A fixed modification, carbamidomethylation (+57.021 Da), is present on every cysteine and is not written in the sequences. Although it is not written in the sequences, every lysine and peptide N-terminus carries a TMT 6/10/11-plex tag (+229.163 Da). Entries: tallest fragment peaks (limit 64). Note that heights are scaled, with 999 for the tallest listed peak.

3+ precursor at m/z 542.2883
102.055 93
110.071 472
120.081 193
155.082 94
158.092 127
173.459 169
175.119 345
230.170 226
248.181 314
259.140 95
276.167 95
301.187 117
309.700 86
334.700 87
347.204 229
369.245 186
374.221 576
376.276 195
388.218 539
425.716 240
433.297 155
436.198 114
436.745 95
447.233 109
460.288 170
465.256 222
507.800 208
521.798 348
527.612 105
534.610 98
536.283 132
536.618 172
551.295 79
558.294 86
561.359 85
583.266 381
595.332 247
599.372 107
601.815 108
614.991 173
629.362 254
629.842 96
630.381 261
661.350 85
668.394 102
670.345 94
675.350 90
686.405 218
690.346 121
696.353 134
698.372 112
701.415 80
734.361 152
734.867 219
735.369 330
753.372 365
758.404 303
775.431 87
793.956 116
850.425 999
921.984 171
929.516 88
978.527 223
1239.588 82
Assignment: RPYEPGIFCTR [99%]
Error: +2.2 ppm; Share of listed intensity explained: 49%; Bonds covered: 8 of 10; Source protein: GLIPR1-like protein 2 (GLIPR1L2, Q4G1C9); Residues: 201-211; Measured neutral mass: 1623.843 Da
Annotation:
m/z 102.055: imm(E)
m/z 120.081: imm(F)
m/z 155.082: int. PG
m/z 158.092: y1-NH3
m/z 175.119: y1
m/z 230.170: cleaved tag
m/z 259.140: y2-NH3
m/z 276.167: y2
m/z 388.218: b4(2+)
m/z 425.716: y7(2+)
m/z 436.198: y3
m/z 436.745: b5(2+)
m/z 465.256: b6(2+)
m/z 521.798: b7(2+)
m/z 536.283: precursor-H2O(3+)
m/z 536.618: precursor-H2O(3+) M+1
m/z 583.266: y4
m/z 595.332: b8(2+)
m/z 629.362: b3-NH3
m/z 675.350: b9(2+)
m/z 696.353: y5
m/z 753.372: y6
m/z 758.404: b4-NH3
m/z 775.431: b4
m/z 850.425: y7
m/z 1239.588: y10

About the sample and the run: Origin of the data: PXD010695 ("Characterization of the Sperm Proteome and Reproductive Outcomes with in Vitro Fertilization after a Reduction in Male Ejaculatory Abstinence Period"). The sample comes from Homo sapiens. Conditions of this sample: material: sperm from semen; clinical group: normal. Protein digestion was performed with trypsin. The instrument in this experiment was Orbitrap Fusion; ions were fragmented by HCD.